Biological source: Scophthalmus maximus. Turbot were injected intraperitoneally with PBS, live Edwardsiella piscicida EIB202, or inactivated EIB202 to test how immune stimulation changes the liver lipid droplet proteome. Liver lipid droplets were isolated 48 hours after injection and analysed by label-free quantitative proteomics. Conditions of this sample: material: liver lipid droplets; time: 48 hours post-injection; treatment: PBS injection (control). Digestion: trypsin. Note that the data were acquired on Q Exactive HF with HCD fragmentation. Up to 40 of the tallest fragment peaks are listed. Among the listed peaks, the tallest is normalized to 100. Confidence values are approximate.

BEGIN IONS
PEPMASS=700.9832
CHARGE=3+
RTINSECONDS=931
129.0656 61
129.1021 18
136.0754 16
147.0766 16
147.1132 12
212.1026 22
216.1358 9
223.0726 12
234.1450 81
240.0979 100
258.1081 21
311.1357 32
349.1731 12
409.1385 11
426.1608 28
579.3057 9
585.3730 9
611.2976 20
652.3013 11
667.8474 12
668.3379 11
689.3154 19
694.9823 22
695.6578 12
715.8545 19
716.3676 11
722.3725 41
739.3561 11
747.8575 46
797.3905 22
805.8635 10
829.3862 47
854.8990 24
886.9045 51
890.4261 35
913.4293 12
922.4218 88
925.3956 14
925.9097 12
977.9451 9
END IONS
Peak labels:
129.1021 y1-H2O
136.0754 immonium Y
147.1132 y1
216.1358 y2-H2O
234.1450 y2
240.0979 b2-H2O
258.1081 b2
311.1357 b3-H2O
349.1731 y3
426.1608 b4-H2O
579.3057 y10-CH4SO++
611.2976 y10++
667.8474 y11++
694.9823 precursor-H2O+++
715.8545 y12-CH4SO++
722.3725 y6
747.8575 y12++
797.3905 y13-CH4SO++
829.3862 y13++
854.8990 y14-CH4SO++
886.9045 y14++
890.4261 y15-CH4SO++
922.4218 y15++
925.3956 b15-H2O++
977.9451 y16-NH3++
Candidates, best first:
* EQADYC(cam)LSHM(ox)KPYLDSK (0.99)
Formula: C90H137N23O31S2
Calculated monoisotopic mass: 2099.9292 Da
Intensity explained: 77%
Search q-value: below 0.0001
Observed mass: 2099.928 Da
Residues whose order the peaks leave open: E1-Q2, S8-K11, P12-L14